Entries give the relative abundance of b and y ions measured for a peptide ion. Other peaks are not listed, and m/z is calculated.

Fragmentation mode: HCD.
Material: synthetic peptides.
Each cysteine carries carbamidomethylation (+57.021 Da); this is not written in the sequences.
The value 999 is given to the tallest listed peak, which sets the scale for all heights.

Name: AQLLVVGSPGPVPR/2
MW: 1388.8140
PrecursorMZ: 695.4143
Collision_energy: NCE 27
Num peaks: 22
175.12 10 y1
200.10 779 b2
272.17 240 y2
313.19 999 b3
426.27 450 b4
433.25 10 y9^2
468.29 30 y4
482.78 20 y10^2
525.34 410 b5
539.32 10 y11^2
595.87 20 y12^2
622.37 480 y6
624.41 120 b6
681.43 30 b7
709.40 230 y7
766.42 969 y8
768.46 60 b8
865.49 909 y9
964.56 579 y10
1077.64 260 y11
1118.66 10 b12
1190.73 150 y12

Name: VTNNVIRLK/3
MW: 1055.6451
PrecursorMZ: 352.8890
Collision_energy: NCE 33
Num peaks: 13
147.11 350 y1
201.12 130 b2
260.20 180 y2
314.73 30 y5^2
371.75 50 y6^2
416.30 290 y3
428.77 50 y7^2
429.21 30 b4
479.30 40 y8^2
529.38 999 y4
628.45 490 y5
742.49 649 y6
856.54 110 y7

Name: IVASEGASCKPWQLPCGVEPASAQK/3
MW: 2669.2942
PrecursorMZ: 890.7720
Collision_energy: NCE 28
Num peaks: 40
147.11 30 y1
213.16 529 b2
275.17 40 y2
284.20 150 b3
346.21 60 y3
371.23 30 b4
433.24 80 y4
500.27 30 b5
523.75 20 y10^2
557.29 30 b6
572.28 559 y11^2
601.33 519 y6
628.33 40 b7
628.82 60 y12^2
707.84 50 b13^2
730.37 160 y7
764.38 30 b14^2
829.44 40 y8
834.41 30 y15^2
875.39 20 b9
886.46 180 y9
898.46 40 y16^2
978.48 30 y17^2
1003.49 30 b10
1021.99 90 y18^2
1046.49 120 y10
1057.51 30 y19^2
1086.02 190 y20^2
1143.55 999 y11
1150.54 50 y21^2
1194.06 120 y22^2
1229.58 200 y23^2
1256.63 120 y12
1279.11 20 y24^2
1286.62 30 b12
1384.69 30 y13
1414.68 40 b13
1527.76 50 b14
1570.77 30 y14
1667.82 90 y15

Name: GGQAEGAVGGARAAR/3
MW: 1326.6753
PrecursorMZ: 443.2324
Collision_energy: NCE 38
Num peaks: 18
115.05 220 b2
175.12 210 y1
243.11 230 b3
246.16 20 y2
301.18 20 y6^2
314.15 40 b4
317.19 60 y3
329.69 170 y7^2
379.23 190 y8^2
414.74 110 y9^2
443.25 999 y10^2
507.78 549 y11^2
543.29 589 y12^2
601.35 40 y6
607.32 10 y13^2
658.37 100 y7
757.44 30 y8
885.50 10 y10

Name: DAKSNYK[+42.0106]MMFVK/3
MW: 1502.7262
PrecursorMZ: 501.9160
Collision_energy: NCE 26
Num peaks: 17
147.11 210 y1
187.07 120 b2
197.13 30 y3^2
246.18 110 y2
393.25 160 y3
402.20 30 b4
413.22 120 y6^2
425.21 100 b7^2
494.75 90 y7^2
516.24 180 b5
524.29 350 y4
655.33 999 y5
659.34 430 y10^2
679.30 350 b6
694.86 50 y11^2
825.44 260 y6
849.41 50 b7